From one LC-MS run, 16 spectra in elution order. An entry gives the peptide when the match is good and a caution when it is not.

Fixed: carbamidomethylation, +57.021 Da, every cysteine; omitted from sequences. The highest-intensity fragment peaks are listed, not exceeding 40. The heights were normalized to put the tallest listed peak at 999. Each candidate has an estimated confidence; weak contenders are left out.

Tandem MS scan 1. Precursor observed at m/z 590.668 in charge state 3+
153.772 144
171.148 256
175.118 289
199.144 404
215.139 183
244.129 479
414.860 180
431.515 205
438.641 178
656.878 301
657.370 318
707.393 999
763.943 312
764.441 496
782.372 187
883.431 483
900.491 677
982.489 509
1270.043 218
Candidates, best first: {"SGVITGGAVKPSGELNKR": "90%"}
Protein: Chromosome partition protein Smc (smc, O66878) | Precursor neutral mass: 1768.982 Da | Residues the ladder does not order: S1-V3, G6-K10, P11-K17
Peaks accounted for: 175.118 y1; 215.139 internal IT; 244.129 b3; 656.878 y13(2+); 707.393 y14(2+); 763.943 y15(2+); 764.441 y15(2+)+i; 900.491 y8

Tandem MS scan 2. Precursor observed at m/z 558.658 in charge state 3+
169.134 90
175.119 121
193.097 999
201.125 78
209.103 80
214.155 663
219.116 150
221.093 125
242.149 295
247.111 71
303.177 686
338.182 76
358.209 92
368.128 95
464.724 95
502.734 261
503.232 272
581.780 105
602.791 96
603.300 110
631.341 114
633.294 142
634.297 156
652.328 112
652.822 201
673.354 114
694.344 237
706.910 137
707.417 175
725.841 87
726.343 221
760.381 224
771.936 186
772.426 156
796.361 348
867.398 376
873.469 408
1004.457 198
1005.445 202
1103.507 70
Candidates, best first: {"EHVKPVLVVVESPNK": "90%"}
Protein: Reverse gyrase 1 (rgy1, O67037) | Precursor neutral mass: 1672.952 Da | Residues the ladder does not order: E1-V8, V10-S12, N14-K15
Peaks accounted for: 338.182 a3; 358.209 y3; 673.354 y6; 707.417 b13(2+); 772.426 y7
Probably mixed in: GYM[+15.9949]VTVHAYTNDQR [z=3] - 175.119 y1; 221.093 b2; 303.177 y2; 368.128 b3; 633.294 y5; 796.361 y6; 867.398 y7; 1004.457 y8

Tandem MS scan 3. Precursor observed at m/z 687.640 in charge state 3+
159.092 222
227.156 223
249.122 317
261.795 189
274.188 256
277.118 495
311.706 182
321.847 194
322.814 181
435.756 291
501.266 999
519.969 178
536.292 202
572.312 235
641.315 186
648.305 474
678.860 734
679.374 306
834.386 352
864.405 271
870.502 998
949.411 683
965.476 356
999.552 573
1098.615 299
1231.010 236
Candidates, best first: {"IGEVHEGAATM[+15.9949]DWM[+15.9949]PQEK": "90%"}
Protein: Elongation factor G (fusA, O66428) | Precursor neutral mass: 2059.898 Da | Residues the ladder does not order: I1-H5, E6-T10, P15-K18
Peaks accounted for: 159.092 immonium W; 501.266 y4; 536.292 b5; 648.305 y5; 834.386 y6; 949.411 y7; 965.476 b10

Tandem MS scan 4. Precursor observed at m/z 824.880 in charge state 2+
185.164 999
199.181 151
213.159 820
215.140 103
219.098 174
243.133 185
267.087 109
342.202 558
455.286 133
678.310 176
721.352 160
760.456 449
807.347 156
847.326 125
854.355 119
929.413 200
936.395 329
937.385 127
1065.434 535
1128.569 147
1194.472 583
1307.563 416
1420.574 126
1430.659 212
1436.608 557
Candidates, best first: {"VIELEEEERTSDAE": "99%"}
Protein: Succinate--CoA ligase [ADP-forming] subunit alpha (sucD, O67547) | Precursor neutral mass: 1647.745 Da | Residues the ladder does not order: V1-I2, R9-D12, A13-E14
Peaks accounted for: 185.164 a2; 213.159 b2; 215.140 internal IE-CO; 219.098 y2; 243.133 internal IE; 342.202 b3; 455.286 b4; 678.310 y6; 807.347 y7; 936.395 y8; 1065.434 y9; 1194.472 y10; 1307.563 y11; 1430.659 b12; 1436.608 y12

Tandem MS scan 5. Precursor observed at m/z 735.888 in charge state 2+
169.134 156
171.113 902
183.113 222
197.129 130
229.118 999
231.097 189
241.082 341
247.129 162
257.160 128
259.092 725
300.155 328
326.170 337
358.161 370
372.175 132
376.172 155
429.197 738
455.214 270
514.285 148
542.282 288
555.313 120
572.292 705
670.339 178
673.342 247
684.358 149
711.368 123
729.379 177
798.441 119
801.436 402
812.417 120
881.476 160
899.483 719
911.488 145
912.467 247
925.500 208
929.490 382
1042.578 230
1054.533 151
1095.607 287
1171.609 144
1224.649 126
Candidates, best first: {"AVEEIQKTPVEEV": "99%"}
Protein: DUF505 domain-containing protein (aq_752, O66955) | Precursor neutral mass: 1469.761 Da | Residues the ladder does not order: A1-V2, P9-V10, E12-V13
Peaks accounted for: 169.134 internal PV-CO; 171.113 b2; 197.129 internal PV; 229.118 y2-H2O; 231.097 internal EE-CO; 241.082 internal EE-H2O; 247.129 y2; 257.160 internal QK; 259.092 internal EE; 300.155 b3; 326.170 internal PVE; 358.161 y3-H2O; 372.175 internal EEI; 376.172 y3; 429.197 b4; 455.214 internal PVEE; 514.285 a5; 542.282 b5; 572.292 y5; 670.339 b6; 673.342 y6; 798.441 b7; 801.436 y7; 881.476 b8-H2O; 899.483 b8; 911.488 y8-H2O; 912.467 y8-NH3; 929.490 y8; 1042.578 y9; 1095.607 b10; 1171.609 y10; 1224.649 b11

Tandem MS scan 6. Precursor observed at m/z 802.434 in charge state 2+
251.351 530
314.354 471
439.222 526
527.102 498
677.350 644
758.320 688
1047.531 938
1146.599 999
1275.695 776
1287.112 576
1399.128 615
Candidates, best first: {"KTVEVAEGILSAGSSR": "60%"}
Precursor neutral mass: 1602.853 Da
Peaks accounted for: 677.350 y7; 1047.531 y11; 1146.599 y12

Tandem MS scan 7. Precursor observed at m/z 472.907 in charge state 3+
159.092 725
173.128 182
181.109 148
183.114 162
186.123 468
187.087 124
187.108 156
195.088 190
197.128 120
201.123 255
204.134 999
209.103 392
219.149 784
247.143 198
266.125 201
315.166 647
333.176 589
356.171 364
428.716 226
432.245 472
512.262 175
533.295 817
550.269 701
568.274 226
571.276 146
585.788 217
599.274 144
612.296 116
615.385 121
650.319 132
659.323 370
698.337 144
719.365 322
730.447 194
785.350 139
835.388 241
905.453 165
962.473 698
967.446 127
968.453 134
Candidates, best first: {"VFAHGWWTVEGK": "99%"}
Protein: Methionine--tRNA ligase (metG, O67298) | Precursor neutral mass: 1415.699 Da | Residues the ladder does not order: G11-K12
Peaks accounted for: 159.092 immonium W; 173.128 internal TV-CO; 181.109 internal AH-CO; 183.114 internal TV-H2O; 186.123 y2-H2O; 187.108 y2-NH3; 195.088 internal HG; 201.123 internal TV; 204.134 y2; 209.103 internal AH; 219.149 a2; 247.143 b2; 266.125 internal AHG; 315.166 y3-H2O; 333.176 y3; 356.171 internal FAH; 432.245 y4; 512.262 b5; 533.295 y5; 550.269 y9(2+); 585.788 y10(2+); 650.319 y11-H2O(2+); 659.323 y11(2+); 698.337 b6; 719.365 y6; 905.453 y7; 962.473 y8; 967.446 b8-H2O; 968.453 b8-H2O+i

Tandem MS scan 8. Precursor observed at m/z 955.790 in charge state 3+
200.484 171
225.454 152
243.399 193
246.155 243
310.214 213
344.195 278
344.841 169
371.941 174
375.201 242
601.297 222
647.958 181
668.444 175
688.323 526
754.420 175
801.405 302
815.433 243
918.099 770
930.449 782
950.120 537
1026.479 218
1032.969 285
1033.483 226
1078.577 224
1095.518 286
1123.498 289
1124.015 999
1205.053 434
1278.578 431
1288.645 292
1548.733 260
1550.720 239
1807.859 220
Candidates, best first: {"IPVFYGHSESISMETEKEISPEEAR": "99%"}
Protein: Aspartate-semialdehyde dehydrogenase (asd, O67716) | Precursor neutral mass: 2864.348 Da | Residues the ladder does not order: P2-V3, G6-H7, S8-S12, M13-E14, T15-K17, P21-E22, A24-R25
Peaks accounted for: 246.155 y2; 310.214 b3; 344.195 internal PVF; 375.201 y3; 601.297 y5; 688.323 y6; 801.405 y7; 918.099 y24(3+); 930.449 y8; 950.120 precursor-NH3(3+); 1026.479 y18(2+); 1032.969 b18(2+); 1123.498 y20(2+); 1124.015 b20-H2O(2+); 1205.053 y21(2+); 1278.578 y22(2+); 1288.645 y11; 1548.733 y13

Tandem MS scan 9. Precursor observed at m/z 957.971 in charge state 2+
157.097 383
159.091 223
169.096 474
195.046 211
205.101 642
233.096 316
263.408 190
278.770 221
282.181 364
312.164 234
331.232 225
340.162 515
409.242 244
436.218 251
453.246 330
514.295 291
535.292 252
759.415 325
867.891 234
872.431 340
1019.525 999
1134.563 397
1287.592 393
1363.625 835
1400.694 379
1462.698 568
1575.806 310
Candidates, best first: {"GNPALVNDDPYGQGWIAK": "90%"}
Protein: Glycine cleavage system H protein 5 (gcvH5, O66720) | Precursor neutral mass: 1913.927 Da | Residues the ladder does not order: G1-N2, P3-A4, N7-D8, P10-Y11, G12-W15, I16-K18
Peaks accounted for: 159.091 immonium W; 169.096 internal PA; 282.181 internal PAL; 312.164 a4; 331.232 y3; 340.162 b4; 436.218 b5-NH3; 453.246 b5; 535.292 b6-NH3; 759.415 y7; 872.431 y16(2+); 1019.525 y9; 1134.563 y10; 1363.625 y12; 1462.698 y13; 1575.806 y14

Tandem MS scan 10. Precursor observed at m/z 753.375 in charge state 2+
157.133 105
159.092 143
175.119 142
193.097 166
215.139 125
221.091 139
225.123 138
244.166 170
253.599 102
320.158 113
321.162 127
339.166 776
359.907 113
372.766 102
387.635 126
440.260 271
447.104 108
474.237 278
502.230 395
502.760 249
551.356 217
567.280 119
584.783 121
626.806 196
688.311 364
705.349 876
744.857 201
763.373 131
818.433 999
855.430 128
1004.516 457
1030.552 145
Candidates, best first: {"[-17.0265]-QINYWLSEEGRK": "90%"}
Protein: Uncharacterized protein aq_054 (aq_054, O66466) | Precursor neutral mass: 1504.735 Da | Residues the ladder does not order: Q1-I2, S7-K12
Peaks accounted for: 159.092 immonium W; 225.123 b2; 339.166 b3; 474.237 a4; 502.230 b4; 502.760 y8(2+); 688.311 b5; 705.349 y6; 744.857 precursor-NH3(2+); 818.433 y7; 1004.516 y8

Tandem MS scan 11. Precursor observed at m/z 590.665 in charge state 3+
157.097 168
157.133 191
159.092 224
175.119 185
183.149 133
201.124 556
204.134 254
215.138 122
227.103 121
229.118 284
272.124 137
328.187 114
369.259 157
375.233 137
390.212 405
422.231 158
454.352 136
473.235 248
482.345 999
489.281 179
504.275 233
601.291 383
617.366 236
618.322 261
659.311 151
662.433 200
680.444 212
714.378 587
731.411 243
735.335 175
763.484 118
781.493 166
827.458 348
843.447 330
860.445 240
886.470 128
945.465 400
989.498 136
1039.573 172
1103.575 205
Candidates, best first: {"RIVIPTTEELEVWGK": "99%"}
Protein: Putative L-lysine 2,3-aminomutase aq_1632 (aq_1632, O67554) | Precursor neutral mass: 1768.973 Da | Residues the ladder does not order: R1-V3, P5-T6, G14-K15
Peaks accounted for: 159.092 immonium W; 201.124 internal EV-CO; 204.134 y2; 229.118 internal EV; 369.259 b3; 390.212 y3; 454.352 a4; 482.345 b4; 489.281 y4; 601.291 y5-NH3; 618.322 y5; 662.433 b6-H2O; 680.444 b6; 714.378 y6-NH3; 731.411 y6; 763.484 b7-H2O; 781.493 b7; 860.445 y7; 989.498 y8; 1039.573 b9

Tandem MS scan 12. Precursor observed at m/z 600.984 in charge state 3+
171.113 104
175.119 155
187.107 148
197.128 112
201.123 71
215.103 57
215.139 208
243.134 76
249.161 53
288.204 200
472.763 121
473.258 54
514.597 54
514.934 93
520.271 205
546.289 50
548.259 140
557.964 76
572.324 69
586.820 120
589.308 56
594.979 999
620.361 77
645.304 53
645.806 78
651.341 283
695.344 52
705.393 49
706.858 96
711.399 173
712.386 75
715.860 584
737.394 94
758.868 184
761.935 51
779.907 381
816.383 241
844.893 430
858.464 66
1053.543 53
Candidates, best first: {"ELKEEIDRLEEELR": "99%"}
Protein: Serine--tRNA ligase (serS, O66647) | Precursor neutral mass: 1799.930 Da | Residues the ladder does not order: E1-L2, I6-D7, R8-E10
Peaks accounted for: 175.119 y1; 215.139 a2; 243.134 b2; 288.204 y2; 472.763 y7(2+); 520.271 y12(3+); 546.289 y4; 586.820 y9(2+); 594.979 precursor-H2O(3+); 651.341 y10(2+); 706.858 y11-H2O(2+); 715.860 y11(2+); 779.907 y12(2+)

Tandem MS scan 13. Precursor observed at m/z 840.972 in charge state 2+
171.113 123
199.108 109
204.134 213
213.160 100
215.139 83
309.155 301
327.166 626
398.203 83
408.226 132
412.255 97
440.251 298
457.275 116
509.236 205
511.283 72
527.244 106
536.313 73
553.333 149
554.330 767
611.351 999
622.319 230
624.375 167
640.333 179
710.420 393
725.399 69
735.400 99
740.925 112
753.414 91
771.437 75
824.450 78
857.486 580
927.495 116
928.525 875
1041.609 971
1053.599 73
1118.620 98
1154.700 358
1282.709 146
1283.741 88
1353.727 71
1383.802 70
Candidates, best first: {"EAPTQILAFVGPPGVGK": "99%"}
Protein: Lon protease (lon, O66605) | Precursor neutral mass: 1679.929 Da | Residues the ladder does not order: E1-A2, T4-Q5, P13-V15, G16-K17
Peaks accounted for: 171.113 internal PT-CO; 199.108 internal PT; 204.134 y2; 309.155 internal GPPG; 327.166 internal PTQ; 398.203 internal APTQ; 408.226 internal PPGVG; 440.251 y5-NH3; 457.275 y5; 509.236 b5-H2O; 527.244 b5; 553.333 internal PTQIL; 554.330 y6; 611.351 y7; 622.319 b6-H2O; 624.375 internal PTQILA; 640.333 b6; 710.420 y8; 735.400 b7-H2O; 740.925 y15(2+); 753.414 b7; 824.450 b8; 857.486 y9; 928.525 y10; 1041.609 y11; 1154.700 y12; 1383.802 y14

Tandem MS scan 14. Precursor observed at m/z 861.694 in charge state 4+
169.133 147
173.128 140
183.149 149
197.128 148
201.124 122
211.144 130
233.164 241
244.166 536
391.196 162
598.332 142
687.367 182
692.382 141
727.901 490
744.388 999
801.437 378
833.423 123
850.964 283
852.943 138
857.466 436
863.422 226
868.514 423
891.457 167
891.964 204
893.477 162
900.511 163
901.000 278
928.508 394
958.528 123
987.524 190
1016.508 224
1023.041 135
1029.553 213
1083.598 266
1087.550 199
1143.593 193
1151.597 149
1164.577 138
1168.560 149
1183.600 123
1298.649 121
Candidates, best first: {"KDFPEKELPVSLAFVVDEEQNTALGSENLPK": "99%"}
Protein: Succinyl-diaminopimelate desuccinylase (dapE, O66823) | Precursor neutral mass: 3442.747 Da | Residues the ladder does not order: K1-F3, P4-L8, P9-S11, D17-Q20, S26-L29, P30-K31
Peaks accounted for: 169.133 internal PV-CO; 173.128 internal SL-CO; 183.149 internal LP-CO; 197.128 internal PV; 201.124 internal SL; 211.144 internal LP; 244.166 y2; 391.196 b3; 687.367 y6; 692.382 b12(2+); 727.901 b13(2+); 744.388 y7; 801.437 b14(2+); 850.964 b15(2+); 857.466 y8; 863.422 y16-H2O(2+); 900.511 b16(2+); 928.508 y9; 987.524 b8; 1029.553 y10; 1087.550 y20(2+); 1143.593 y11

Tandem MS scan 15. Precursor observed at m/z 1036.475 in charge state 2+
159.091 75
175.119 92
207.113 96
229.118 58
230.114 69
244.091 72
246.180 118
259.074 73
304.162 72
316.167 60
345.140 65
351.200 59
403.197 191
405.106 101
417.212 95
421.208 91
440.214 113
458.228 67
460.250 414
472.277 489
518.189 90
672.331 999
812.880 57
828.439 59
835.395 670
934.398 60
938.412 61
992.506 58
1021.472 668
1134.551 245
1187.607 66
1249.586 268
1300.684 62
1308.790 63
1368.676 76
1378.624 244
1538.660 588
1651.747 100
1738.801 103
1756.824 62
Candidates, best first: {"VSFSICEDIWYPDGVER": "99%"}
Protein: Glutamine-dependent NAD(+) synthetase (nadE, O67091) | Precursor neutral mass: 2070.935 Da | Residues the ladder does not order: V1-S4, P12-D13, G14-V15
Peaks accounted for: 159.091 immonium W; 175.119 y1; 229.118 internal DI; 304.162 y2; 316.167 b3-H2O; 403.197 b4-H2O; 405.106 internal CED; 421.208 b4; 460.250 y4; 518.189 internal ICED; 672.331 y6; 835.395 y7; 1021.472 y8; 1134.551 y9; 1249.586 y10; 1378.624 y11; 1538.660 y12; 1651.747 y13

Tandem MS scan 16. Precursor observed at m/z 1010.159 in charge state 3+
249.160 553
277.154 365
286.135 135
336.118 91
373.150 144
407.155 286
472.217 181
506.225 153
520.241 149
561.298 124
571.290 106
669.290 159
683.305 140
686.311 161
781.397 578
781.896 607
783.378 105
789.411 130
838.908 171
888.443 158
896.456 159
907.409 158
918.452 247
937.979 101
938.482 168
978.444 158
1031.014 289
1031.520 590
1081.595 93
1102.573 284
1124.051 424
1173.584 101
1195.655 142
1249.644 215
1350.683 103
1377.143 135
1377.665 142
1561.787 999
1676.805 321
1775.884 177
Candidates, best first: {"IYAGDYVWGEVVDPNTFAIEEVEERK": "99%"}
Protein: Small ribosomal subunit biogenesis GTPase RsgA (YjeQ, A4PIH2) | Precursor neutral mass: 3027.455 Da | Residues the ladder does not order: I1-Y2, A3-D5, G9-E10, P14-N15, A18-I19, E21-V22, E23-K26
Peaks accounted for: 249.160 a2; 277.154 b2; 336.118 internal GDY; 373.150 internal WGE; 407.155 internal YAGD; 472.217 internal VWGE; 520.241 b5; 561.298 y4; 683.305 b6; 781.397 y13(2+); 781.896 y13(2+)+i; 789.411 y6; 838.908 y14(2+); 888.443 y15(2+); 918.452 y7; 937.979 y16(2+); 938.482 y16(2+)+i; 1031.014 y18(2+); 1031.520 y18(2+)+i; 1102.573 y9; 1124.051 y19(2+); 1173.584 y20(2+); 1249.644 y10; 1350.683 y11; 1561.787 y13; 1676.805 y14; 1775.884 y15

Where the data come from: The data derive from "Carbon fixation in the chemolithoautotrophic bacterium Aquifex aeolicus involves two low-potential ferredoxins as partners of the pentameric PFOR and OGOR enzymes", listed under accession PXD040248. In terms of species, the sample is from Aquifex aeolicus. The sample: strain: VF5; material: cells; medium: SME mineral medium with H2/CO2 and thiosulfate; time: late exponential phase; extract: soluble fraction. Proteolytic enzyme: trypsin. Peptides were fragmented with HCD and the spectra were recorded on Q Exactive.